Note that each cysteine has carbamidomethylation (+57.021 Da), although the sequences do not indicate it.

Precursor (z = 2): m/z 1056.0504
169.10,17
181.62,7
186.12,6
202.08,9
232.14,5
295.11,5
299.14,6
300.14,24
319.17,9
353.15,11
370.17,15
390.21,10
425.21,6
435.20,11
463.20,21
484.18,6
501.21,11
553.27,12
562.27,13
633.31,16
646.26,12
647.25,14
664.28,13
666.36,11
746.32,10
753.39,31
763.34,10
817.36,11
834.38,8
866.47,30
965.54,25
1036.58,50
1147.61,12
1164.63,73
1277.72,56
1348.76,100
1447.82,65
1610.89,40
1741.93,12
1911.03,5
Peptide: NSPAMYVAIQAVLSLYASGR
Match probability: 0.99
Formula: C94H151N25O28S; Monoisotopic mass: 2110.0881 Da; Precursor error: -0.9 ppm; Intensity explained: 96%; Bonds covered: 17 of 19; Neutral mass: 2110.086 Da; Order not shown by the fragments: N1-S2, G19-R20
Interpreted peaks:
* 169.10 = PA internal
* 202.08 = b(2)
* 232.14 = y(2)
* 295.11 = MY internal
* 299.14 = b(3)
* 300.14 = PAM internal
* 319.17 = y(3)
* 353.15 = b(4)-NH3
* 370.17 = b(4)
* 390.21 = y(4)
* 463.20 = PAMY internal
* 484.18 = b(5)-NH3
* 501.21 = b(5)
* 553.27 = y(5)
* 562.27 = PAMYV internal
* 633.31 = PAMYVA internal
* 646.26 = b(6)-H2O
* 647.25 = b(6)-NH3
* 664.28 = b(6)
* 666.36 = y(6)
* 746.32 = b(7)-NH3
* 753.39 = y(7)
* 763.34 = b(7)
* 817.36 = b(8)-NH3
* 834.38 = b(8)
* 866.47 = y(8)
* 965.54 = y(9)
* 1036.58 = y(10)
* 1147.61 = y(11)-NH3
* 1164.63 = y(11)
* 1277.72 = y(12)
* 1348.76 = y(13)
* 1447.82 = y(14)
* 1610.89 = y(15)
* 1741.93 = y(16)

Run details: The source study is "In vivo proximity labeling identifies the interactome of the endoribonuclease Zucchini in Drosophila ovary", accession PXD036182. Species: Drosophila melanogaster. Ovaries lysed in SDS, acetone precipitated, urea denatured, reduced, alkylated, trypsin digested; biotinylated peptides enriched on streptavidin beads and eluted with acetonitrile/TFA; label-free LC-MS/MS on Orbitrap Eclipse. The peptides result from digestion with trypsin. Run on Orbitrap Eclipse, fragmented with HCD.